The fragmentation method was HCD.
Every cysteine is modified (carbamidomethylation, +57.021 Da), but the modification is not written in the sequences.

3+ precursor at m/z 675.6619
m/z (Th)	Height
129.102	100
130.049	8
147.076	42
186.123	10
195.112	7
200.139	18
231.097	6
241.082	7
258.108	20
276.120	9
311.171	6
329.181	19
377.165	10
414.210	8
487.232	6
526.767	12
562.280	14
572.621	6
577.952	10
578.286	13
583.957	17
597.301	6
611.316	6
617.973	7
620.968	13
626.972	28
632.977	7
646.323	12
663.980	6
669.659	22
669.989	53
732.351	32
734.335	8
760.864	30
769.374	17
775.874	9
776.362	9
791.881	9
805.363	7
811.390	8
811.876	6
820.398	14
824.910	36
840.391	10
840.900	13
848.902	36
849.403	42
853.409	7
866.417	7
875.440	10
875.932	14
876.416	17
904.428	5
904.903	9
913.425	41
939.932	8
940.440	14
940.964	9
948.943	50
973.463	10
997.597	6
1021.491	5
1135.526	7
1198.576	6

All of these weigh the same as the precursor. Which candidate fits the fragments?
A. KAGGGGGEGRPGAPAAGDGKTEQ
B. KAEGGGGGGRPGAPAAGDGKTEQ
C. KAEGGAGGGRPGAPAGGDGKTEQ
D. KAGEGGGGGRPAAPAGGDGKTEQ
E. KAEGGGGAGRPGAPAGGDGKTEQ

Which one? B, KAEGGGGGGRPGAPAAGDGKTEQ.

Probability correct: 0.99
Labelled peaks: [(130.049, "y1-NH3"), (147.076, "y1"), (186.123, "int. GK"), (200.139, "b2"), (231.097, "int. TE"), (258.108, "y2-H2O"), (276.120, "y2"), (311.171, "b3-H2O"), (329.181, "b3"), (377.165, "y3"), (414.210, "b10 2+"), (487.232, "y10 2+"), (526.767, "b13 2+"), (562.280, "y5"), (646.323, "b16 2+"), (669.659, "parent-H2O 3+"), (669.989, "parent-NH3 3+"), (732.351, "b18 2+"), (734.335, "y7"), (760.864, "b19 2+"), (791.881, "y18 2+"), (805.363, "y8"), (811.390, "y19-H2O 2+"), (811.876, "y19-NH3 2+"), (820.398, "y19 2+"), (824.910, "b20 2+"), (840.391, "y20-NH3 2+"), (840.900, "y20-NH3 2+ 13C"), (848.902, "y20 2+"), (849.403, "y20 2+ 13C"), (866.417, "b21-H2O 2+"), (875.440, "b21 2+"), (876.416, "y9"), (904.428, "y21-H2O 2+"), (904.903, "y21-NH3 2+"), (913.425, "y21 2+"), (939.932, "y22-H2O 2+"), (940.440, "y22-NH3 2+"), (948.943, "y22 2+"), (973.463, "y10"), (1198.576, "y13")]